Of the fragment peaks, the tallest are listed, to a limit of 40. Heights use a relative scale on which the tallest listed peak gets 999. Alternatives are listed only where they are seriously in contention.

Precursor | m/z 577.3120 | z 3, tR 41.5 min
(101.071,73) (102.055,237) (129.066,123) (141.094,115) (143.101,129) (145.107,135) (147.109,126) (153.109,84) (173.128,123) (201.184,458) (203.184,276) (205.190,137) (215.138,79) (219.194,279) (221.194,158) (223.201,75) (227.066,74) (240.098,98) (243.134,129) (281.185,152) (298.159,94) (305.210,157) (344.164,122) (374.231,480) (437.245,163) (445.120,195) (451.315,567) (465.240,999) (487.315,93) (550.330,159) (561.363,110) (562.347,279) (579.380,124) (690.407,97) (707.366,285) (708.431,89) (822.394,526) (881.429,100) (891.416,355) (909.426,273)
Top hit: [+304.2054]-C[+57.0215]LEDSLEQK[+304.2054]
How sure: almost certain, 99%
Chemical formula: C59[13C]14H124N18[15N]2O25S | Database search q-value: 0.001 | Protein match: Reticulon-4 (Rtn4, Q9JK11) | Position in protein: 403-411 | Neutral mass: 1728.914 Da | Order not shown by the fragments: L2-E3
Identified fragments: 465.240: b1, 451.315: y1, 822.394: b4, 891.416: b5-18, 707.366: b3, 562.347: y2-17, 909.426: b5, 102.055: E immonium, 437.245: a1, 550.330: a2, 305.210: intact tag, 243.134: internal LE, 579.380: y2, 561.363: y2-18, 881.429: a5, 690.407: y3-18, 708.431: y3, 215.138: internal LE-28, 101.071: Q immonium

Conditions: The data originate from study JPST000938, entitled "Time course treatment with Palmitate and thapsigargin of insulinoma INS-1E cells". Organism of origin: Rattus rattus. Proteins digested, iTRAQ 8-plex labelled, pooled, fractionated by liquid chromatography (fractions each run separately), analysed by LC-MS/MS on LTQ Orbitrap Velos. Experimental condition: material: INS-1E insulinoma cells; strain: INS-1E. Digest: trypsin. Instrument: LTQ Orbitrap Velos, HCD.